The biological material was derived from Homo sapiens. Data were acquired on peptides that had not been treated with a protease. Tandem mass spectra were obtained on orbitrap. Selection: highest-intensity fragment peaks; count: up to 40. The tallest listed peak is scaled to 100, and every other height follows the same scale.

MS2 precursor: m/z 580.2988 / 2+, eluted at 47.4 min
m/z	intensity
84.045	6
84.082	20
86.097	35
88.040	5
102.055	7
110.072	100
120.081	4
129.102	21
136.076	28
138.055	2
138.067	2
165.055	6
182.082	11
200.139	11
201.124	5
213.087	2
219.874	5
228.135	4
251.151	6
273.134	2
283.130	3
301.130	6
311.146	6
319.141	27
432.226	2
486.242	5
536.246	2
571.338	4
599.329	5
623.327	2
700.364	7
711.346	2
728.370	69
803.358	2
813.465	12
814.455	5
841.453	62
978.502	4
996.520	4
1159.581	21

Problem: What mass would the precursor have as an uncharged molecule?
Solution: The neutral mass is 1158.583 Da, from (m/z − 1.00728) × 2.

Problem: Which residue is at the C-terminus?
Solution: Tyrosine, written Y.

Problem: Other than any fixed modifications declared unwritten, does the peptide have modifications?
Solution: No, none to report.

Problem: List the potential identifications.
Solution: RTNNIELHY (confidence 99%)

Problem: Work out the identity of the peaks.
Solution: 182.082 (y1+); 319.141 (y2+); 432.226 (y3+); 486.242 (b4+); 599.329 (b5+); 728.370 (b6+); 841.453 (b7+); 301.130 (y2-H2O+); 711.346 (b6-NH3+); 813.465 (a7+); 1159.581 (p+); 200.139 (internal NI-CO); 228.135 (internal NI); 251.151 (internal LH); 84.045 (immonium E-H2O); 86.097 (immonium L/I); 102.055 (immonium E); 110.072 (immonium H); 136.076 (immonium Y)

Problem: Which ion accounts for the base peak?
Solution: m/z 110.072 is immonium H: the immonium ion of histidine.

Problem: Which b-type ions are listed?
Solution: b4, b5, b6 and b7.